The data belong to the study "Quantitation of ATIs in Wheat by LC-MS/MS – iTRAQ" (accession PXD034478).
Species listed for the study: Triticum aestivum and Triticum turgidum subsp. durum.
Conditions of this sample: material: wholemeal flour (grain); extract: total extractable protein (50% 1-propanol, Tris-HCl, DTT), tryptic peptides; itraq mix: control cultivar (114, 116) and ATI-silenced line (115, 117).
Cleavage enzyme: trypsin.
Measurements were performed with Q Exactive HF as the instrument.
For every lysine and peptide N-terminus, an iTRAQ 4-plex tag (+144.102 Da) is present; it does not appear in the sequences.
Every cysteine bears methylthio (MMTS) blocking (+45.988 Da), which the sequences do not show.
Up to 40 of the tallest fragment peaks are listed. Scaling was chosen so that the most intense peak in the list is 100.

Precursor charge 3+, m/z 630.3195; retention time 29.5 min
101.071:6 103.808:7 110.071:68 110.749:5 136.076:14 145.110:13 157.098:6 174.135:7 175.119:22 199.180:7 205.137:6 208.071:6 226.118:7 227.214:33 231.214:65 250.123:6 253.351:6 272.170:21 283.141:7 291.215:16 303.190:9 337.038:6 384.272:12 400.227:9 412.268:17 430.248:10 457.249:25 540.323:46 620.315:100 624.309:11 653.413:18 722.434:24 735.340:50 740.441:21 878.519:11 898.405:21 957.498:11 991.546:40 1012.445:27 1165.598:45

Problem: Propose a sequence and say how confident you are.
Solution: GPIQLSHNYN(+0.98)YGPAGR (98%)

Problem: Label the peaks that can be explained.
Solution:
y_1 175.119
y_4 400.227
y_5 457.249
y_6 620.315
y_7 735.340
y_8 898.405
y_9 1012.445
b_3 412.268
b_4 540.323
b_5 653.413
b_6 740.441
b_8 991.546
b_6-H2O 722.434
b_7-H2O++ 430.248
a_1 174.135
a_3 384.272
parent-H2O+++ 624.309
internal GPA 226.118
internal GPAG 283.141
imm Q 101.071
imm H 110.071
imm Y 136.076
cleaved tag 145.110